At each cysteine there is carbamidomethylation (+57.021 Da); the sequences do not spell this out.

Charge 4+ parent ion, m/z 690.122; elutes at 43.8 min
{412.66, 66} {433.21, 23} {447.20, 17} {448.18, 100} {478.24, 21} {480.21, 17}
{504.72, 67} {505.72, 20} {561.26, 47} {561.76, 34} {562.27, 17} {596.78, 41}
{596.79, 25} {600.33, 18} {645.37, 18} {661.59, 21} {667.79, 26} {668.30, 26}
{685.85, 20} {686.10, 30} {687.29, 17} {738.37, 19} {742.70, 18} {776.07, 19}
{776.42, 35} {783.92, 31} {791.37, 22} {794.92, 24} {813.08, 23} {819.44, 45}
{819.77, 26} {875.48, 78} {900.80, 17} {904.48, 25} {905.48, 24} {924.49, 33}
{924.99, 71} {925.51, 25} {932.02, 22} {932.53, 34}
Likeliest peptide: DGQTREHALLAYTLGVKQMIVATNK
How sure: very high
Mods: none
Chemical formula: C120H201N35O37S
Intensity explained: 52%
Cleavages seen: 9 of 24
Neutral mass: 2756.459 Da
Peak assignments:
{412.66, 66}[b7++] {433.21, 23}[y4] {447.20, 17}[unassigned] {448.18, 100}[b8++] {478.24, 21}[unassigned] {480.21, 17}[unassigned]
{504.72, 67}[b9++] {505.72, 20}[unassigned] {561.26, 47}[b10++] {561.76, 34}[unassigned] {562.27, 17}[unassigned] {596.78, 41}[b11++]
{596.79, 25}[unassigned] {600.33, 18}[unassigned] {645.37, 18}[y6] {661.59, 21}[b18+++] {667.79, 26}[unassigned] {668.30, 26}[unassigned]
{685.85, 20}[precursor-H2O++++] {686.10, 30}[unassigned] {687.29, 17}[unassigned] {738.37, 19}[unassigned] {742.70, 18}[unassigned] {776.07, 19}[unassigned]
{776.42, 35}[y7] {783.92, 31}[y14++] {791.37, 22}[unassigned] {794.92, 24}[unassigned] {813.08, 23}[unassigned] {819.44, 45}[y15++]
{819.77, 26}[unassigned] {875.48, 78}[y16++] {900.80, 17}[unassigned] {904.48, 25}[y8] {905.48, 24}[unassigned] {924.49, 33}[unassigned]
{924.99, 71}[unassigned] {925.51, 25}[unassigned] {932.02, 22}[unassigned] {932.53, 34}[y17++]

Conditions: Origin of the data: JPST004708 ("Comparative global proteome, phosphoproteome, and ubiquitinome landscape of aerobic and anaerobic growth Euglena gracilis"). Species of origin: Euglena gracilis. The sample: strain: NIES-48; material: cells; treatment: aerobic; medium: nitrogen-free modified Cramer-Myers medium pH 3.5; extract: K-epsilon-GG ubiquitin remnant peptide enrichment; method: timsTOF HT, 60 min gradient, DDA. For digestion, trypsin was used. The fragment scans are low resolution (about ±0.5 m/z).